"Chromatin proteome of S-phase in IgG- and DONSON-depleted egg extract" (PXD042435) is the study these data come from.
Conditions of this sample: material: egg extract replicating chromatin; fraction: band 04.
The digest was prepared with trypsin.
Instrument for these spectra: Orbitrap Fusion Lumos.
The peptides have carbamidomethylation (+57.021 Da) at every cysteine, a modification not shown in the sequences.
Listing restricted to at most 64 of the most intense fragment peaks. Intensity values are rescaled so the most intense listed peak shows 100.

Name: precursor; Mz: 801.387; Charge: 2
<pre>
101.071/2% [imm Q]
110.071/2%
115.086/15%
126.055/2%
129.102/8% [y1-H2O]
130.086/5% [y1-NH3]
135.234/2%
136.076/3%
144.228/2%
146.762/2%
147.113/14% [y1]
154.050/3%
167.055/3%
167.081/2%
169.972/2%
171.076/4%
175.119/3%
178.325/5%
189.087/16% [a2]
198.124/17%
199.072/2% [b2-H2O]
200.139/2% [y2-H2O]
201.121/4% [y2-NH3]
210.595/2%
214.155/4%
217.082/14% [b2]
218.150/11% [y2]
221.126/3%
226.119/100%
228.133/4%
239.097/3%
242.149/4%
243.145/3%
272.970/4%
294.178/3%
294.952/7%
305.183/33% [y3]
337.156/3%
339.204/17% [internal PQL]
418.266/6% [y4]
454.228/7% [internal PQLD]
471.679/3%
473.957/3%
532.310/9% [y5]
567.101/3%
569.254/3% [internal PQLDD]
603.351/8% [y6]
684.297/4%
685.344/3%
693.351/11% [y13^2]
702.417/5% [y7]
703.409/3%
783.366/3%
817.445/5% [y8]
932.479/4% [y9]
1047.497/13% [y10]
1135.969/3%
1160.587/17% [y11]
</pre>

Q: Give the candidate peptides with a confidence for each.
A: SEPQLDDDVANISAK
P(correct): 0.99
Close rivals: nothing close